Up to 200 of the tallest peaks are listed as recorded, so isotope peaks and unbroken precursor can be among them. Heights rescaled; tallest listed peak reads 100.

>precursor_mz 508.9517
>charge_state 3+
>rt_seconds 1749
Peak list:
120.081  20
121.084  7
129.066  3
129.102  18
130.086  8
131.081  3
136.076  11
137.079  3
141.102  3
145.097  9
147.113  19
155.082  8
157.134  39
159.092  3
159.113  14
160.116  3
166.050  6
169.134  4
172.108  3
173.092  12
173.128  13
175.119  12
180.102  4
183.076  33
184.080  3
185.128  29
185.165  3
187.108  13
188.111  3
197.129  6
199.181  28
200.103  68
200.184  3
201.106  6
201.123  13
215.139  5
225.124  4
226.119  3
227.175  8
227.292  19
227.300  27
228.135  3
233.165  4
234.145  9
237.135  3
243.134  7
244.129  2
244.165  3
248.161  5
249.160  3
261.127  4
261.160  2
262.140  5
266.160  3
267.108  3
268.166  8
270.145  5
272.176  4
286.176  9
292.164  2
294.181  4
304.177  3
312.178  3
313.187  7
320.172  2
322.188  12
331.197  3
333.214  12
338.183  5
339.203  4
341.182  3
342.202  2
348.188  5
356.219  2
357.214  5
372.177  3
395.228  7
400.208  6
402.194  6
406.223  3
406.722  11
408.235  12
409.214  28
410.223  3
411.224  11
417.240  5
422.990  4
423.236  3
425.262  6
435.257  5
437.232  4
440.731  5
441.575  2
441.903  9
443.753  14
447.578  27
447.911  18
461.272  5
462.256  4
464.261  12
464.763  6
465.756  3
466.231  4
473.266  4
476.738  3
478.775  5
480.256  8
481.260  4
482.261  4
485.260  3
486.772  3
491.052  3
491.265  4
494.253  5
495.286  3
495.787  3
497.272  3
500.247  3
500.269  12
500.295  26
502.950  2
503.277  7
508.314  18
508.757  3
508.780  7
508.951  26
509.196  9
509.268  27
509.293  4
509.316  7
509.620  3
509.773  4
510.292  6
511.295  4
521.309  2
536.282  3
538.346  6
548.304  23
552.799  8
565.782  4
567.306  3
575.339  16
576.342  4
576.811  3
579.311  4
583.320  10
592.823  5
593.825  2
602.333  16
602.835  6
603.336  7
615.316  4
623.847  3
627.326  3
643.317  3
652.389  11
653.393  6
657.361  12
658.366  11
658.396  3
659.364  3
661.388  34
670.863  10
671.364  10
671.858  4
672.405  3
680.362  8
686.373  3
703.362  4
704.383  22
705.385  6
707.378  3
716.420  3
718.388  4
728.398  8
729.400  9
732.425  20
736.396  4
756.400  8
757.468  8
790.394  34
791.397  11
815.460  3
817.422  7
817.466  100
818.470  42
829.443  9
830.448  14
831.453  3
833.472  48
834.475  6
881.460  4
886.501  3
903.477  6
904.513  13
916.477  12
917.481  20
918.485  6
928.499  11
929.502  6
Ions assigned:
* 175.119 = y(1)
* 312.178 = y(2)
* 425.262 = y(3)
* 538.346 = y(4)
* 652.389 = y(5)
* 395.228 = y(6)^2
* 495.286 = y(8)^2
* 552.799 = y(9)^2
* 602.333 = y(10)^2
* 670.863 = y(11)^2
* 447.578 = y(11)^3
* 185.128 = b(2)
* 322.188 = b(3)
* 536.282 = b(5)
* 736.396 = b(7)
* 437.232 = b(8)^2
* 494.253 = b(9)^2
* 408.235 = y(3)-17
* 486.772 = y(8)-17^2
* 304.177 = b(3)-18
* 718.388 = b(7)-18
* 157.134 = a(2)
* 502.950 = prec-18^3
* 503.277 = prec-17^3
* 508.951 = prec^3
* 447.911 = y(11)^3+i
* 495.787 = y(8)^2+i
* 602.835 = y(10)^2+i
* 603.336 = y(10)^2+2i
* 653.393 = y(5)+i
* 671.364 = y(11)^2+i
Rank 1: ALHVDLSHNLIHR (90%)
PTMs: none
Calculated mass: 1523.8321 Da
Share of listed intensity explained: 17%
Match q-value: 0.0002
From protein: Tsukushi (TSKU, Q8WUA8)
Position in protein: 159-171
Another precursor seems to contribute: LATALSLSNK/2 at m/z 509.30, with y(1) 147.113, b(3) 286.176, y(3) 348.188, b(4) 357.214, y(4) 461.272, y(5) 548.304, y(6) 661.388, y(7) 732.425, y(8) 833.472, y(9) 904.513

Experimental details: In terms of species, the sample is from Homo sapiens. Proteins were proteolysed with trypsin. The instrument in this experiment was Orbitrap Exploris 480; ions were fragmented by HCD.